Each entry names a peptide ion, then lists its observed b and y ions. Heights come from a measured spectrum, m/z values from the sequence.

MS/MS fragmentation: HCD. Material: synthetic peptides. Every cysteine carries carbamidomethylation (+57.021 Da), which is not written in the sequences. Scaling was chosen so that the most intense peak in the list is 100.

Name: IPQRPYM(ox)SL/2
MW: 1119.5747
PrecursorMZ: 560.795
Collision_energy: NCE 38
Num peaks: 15
132.102 55 y1
211.144 15 b2
219.134 94 y2
366.169 12 y3
495.247 11 b8²⁺
495.304 11 b4
504.253 60 y8²⁺
529.233 5 y4
626.285 22 y5
755.420 14 b6
782.387 45 y6
902.455 9 b7
910.445 94 y7
989.487 10 b8
1007.498 100 y8

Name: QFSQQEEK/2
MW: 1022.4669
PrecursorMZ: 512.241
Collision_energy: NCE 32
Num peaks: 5
147.113 40 y1
276.155 19 y2
533.257 36 y4
661.315 18 y5
748.347 100 y6

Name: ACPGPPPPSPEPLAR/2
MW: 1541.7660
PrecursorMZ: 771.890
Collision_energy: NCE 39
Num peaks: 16
175.119 100 y1
232.075 15 b2
246.156 15 y2
433.740 5 y8²⁺
456.293 38 y4
482.267 75 y9²⁺
530.793 32 y10²⁺
579.319 13 y11²⁺
682.388 28 y6
769.420 11 y7
866.473 55 y8
963.526 91 y9
1060.579 71 y10
1157.631 17 y11
1214.653 12 y12
1311.706 14 y13

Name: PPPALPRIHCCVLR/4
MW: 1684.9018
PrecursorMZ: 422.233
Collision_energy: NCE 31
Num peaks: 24
175.119 13 y1
195.113 5 b2
274.155 1 y4²⁺
288.203 8 y2
327.199 1 b9³⁺
354.170 8 y5²⁺
363.203 4 b4
365.224 3 b7²⁺
387.271 9 y3
404.215 1 y9³⁺
441.909 1 y10³⁺
476.287 3 b5
490.295 6 b9²⁺
497.939 57 y12³⁺
530.290 38 y13³⁺
547.302 11 y4
557.292 3 y8²⁺
605.818 51 y9²⁺
662.360 27 y10²⁺
697.879 57 y11²⁺
707.333 9 y5
746.405 100 y12²⁺
844.392 3 y6
957.476 1 y7

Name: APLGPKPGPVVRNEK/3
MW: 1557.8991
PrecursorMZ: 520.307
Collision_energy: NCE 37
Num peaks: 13
147.113 28 y1
169.097 34 b2
421.248 13 y7²⁺
498.285 29 y9²⁺
562.333 9 y10²⁺
639.370 60 y12²⁺
645.368 14 y5
695.912 60 y13²⁺
744.436 15 y6
744.438 15 y14²⁺
841.489 16 y7
898.510 10 y8
995.563 100 y9

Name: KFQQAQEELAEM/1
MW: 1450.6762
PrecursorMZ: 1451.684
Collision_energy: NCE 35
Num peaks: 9
276.171 30 b2
404.229 65 b3
532.288 54 b4
603.325 100 b5
731.383 64 b6
860.426 52 b7
989.469 66 b8
1102.553 36 b9
1173.590 18 b10

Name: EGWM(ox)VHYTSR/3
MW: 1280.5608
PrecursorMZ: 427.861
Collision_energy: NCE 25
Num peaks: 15
175.119 3 y1
182.103 1 y3²⁺
187.071 1 b2
262.151 3 y2
263.635 3 y4²⁺
332.164 41 y5²⁺
363.199 12 y3
381.698 43 y6²⁺
455.216 100 y7²⁺
526.262 32 y4
548.256 25 y8²⁺
576.766 14 y9²⁺
663.321 12 y5
762.389 5 y6
909.425 1 y7

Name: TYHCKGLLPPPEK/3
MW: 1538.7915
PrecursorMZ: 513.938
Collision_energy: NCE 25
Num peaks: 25
147.113 6 y1
265.118 7 b2
284.160 44 y5²⁺
340.703 4 y6²⁺
345.655 2 b5²⁺
373.208 6 y3
374.166 1 b6²⁺
402.177 5 b3
430.708 19 b7²⁺
470.261 19 y4
487.250 83 b8²⁺
535.776 9 b9²⁺
562.208 1 b4
567.314 100 y5
569.818 12 y10²⁺
584.303 4 b10²⁺
638.348 56 y11²⁺
680.398 9 y6
690.303 4 b5
697.350 8 b12²⁺
719.879 2 y12²⁺
747.324 3 b6
850.503 2 y8
860.408 14 b7
973.492 19 b8

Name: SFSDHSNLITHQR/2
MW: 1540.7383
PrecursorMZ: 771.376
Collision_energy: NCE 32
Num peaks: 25
175.119 21 y1
235.108 19 b2
303.178 22 y2
437.167 3 b4
440.236 27 y3
484.767 2 y8²⁺
541.284 63 y4
553.297 58 y9²⁺
574.226 21 b5
610.810 10 y10²⁺
654.368 45 y5
661.258 14 b6
727.860 10 y12²⁺
767.452 23 y6
775.301 12 b7
881.495 46 y7
888.385 20 b8
968.527 100 y8
1001.469 11 b9
1102.516 3 b10
1105.586 22 y9
1220.613 9 y10
1239.575 4 b11
1307.645 15 y11
1367.634 3 b12